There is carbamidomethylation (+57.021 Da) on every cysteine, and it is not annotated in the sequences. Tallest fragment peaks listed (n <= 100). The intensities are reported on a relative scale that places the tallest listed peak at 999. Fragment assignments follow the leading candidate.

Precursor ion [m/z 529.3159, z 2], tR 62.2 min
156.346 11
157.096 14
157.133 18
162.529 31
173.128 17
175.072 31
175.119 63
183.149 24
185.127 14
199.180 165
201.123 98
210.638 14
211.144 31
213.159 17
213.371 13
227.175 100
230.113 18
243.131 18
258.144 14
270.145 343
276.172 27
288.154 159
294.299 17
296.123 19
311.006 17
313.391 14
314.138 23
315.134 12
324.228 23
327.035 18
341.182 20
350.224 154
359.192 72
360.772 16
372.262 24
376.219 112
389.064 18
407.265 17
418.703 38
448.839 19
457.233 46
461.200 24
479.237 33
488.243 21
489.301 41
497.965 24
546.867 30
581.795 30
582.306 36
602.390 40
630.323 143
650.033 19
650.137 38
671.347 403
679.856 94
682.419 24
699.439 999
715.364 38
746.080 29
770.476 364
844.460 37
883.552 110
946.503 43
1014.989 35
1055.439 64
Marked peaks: 376.219 -> y(3); 489.301 -> y(4); 602.390 -> y(5); 699.439 -> y(6); 350.224 -> y(6)^2; 770.476 -> y(7); 883.552 -> y(8); 175.072 -> b(2); 288.154 -> b(3); 359.192 -> b(4); 682.419 -> b(7); 258.144 -> y(2)-17; 270.145 -> b(3)-18; 341.182 -> b(4)-18; 157.133 -> int. LA-28; 173.128 -> int. SL-28; 183.149 -> int. PL-28; 185.127 -> int. LA; 199.180 -> int. LL-28; 201.123 -> int. SL; 211.144 -> int. PL; 227.175 -> int. LL; 230.113 -> int. TQ; 324.228 -> int. PLL
Ranked matches:
#1 SSLAPLLTQK (prob. 0.99)
Calculated monoisotopic mass: 1056.6179 Da
Precursor mass error: -0.6 ppm
Bond coverage: 6 of 9
Residues whose order the peaks leave open: T8-K10

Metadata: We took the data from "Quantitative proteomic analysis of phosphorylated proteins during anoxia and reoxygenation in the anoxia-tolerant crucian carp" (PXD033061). Sample species: Carassius carassius. Experimental condition: material: brain; extract: phosphopeptides (TiO2 enrichment). Proteolytic enzyme: trypsin. MS instrument: Q Exactive.